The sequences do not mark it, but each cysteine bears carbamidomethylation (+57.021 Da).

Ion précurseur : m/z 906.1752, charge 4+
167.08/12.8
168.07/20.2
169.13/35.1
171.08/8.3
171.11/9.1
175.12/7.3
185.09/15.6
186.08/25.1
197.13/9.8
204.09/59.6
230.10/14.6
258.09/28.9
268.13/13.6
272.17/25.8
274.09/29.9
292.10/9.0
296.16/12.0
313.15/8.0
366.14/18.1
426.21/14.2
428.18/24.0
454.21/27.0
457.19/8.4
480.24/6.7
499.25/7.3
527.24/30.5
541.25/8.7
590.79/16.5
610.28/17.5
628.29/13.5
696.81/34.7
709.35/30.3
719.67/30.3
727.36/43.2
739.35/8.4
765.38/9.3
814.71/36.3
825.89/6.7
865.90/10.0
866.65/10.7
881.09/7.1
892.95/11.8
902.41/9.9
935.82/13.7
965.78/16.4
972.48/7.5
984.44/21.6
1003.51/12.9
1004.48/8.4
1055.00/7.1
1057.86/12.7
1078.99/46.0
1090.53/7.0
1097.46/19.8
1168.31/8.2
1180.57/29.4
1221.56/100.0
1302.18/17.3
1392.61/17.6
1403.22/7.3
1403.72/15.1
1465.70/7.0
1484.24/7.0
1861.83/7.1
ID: PSQDVTVPCPVPSTPPTPSPSTPPTPSPSCCHPR
Certainty: 0.90
Not ruled out: none
Formula: C154H241N43O52S3
Theoretical neutral mass: 3620.6698 Da
Matched intensity: 63%
Bonds covered: 15 of 33
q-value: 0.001
Peptide ends: one end was not made by the enzyme
Stretches of unproven order: P1-S2, P8-C9, P10-V11, P12-T14, P15-T17, P18-T22, P23-T25, P26-S27, P28-H32
Ion assignments: {"y1 +R": 175.12, "y2 +P": 272.17, "y7++": 457.19, "y9 +PS": 1097.46, "y12 +PPT": 1392.61, "y12++": 696.81, "y17": 1861.83, "y20++ +PPT": 1078.99, "y20+++": 719.67, "y23++ +PST": 1221.56, "y23+++": 814.71, "y27+++": 965.78, "b2 +PS": 185.09, "b3 +Q": 313.15, "b4 +D": 428.18, "b5 +V": 527.24, "b6 +T": 628.29, "b7 +V": 727.36, "b9 +PC": 984.44, "b11 +PV": 1180.57, "b14 +PST": 1465.70, "b2-H2O": 167.08, "b6-H2O": 610.28, "b7-H2O": 709.35, "a5": 499.25, "int(VP-CO)": 169.13, "int(VP)": 197.13, "int(PC-CO)": 230.10, "int(PC)": 258.09, "int(TPP)": 296.16, "int(VPCP)": 454.21, "int(PSTPP)": 480.24}

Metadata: Tissue samples come in paired C and N pieces from nine donors (G2–G10), possibly cancer and adjacent normal tissue. Plasma and RB samples were processed in triplicate with additional pretreatment variants (SMSC, RPR). Proteins were digested with trypsin. MS/MS fragmentation: HCD.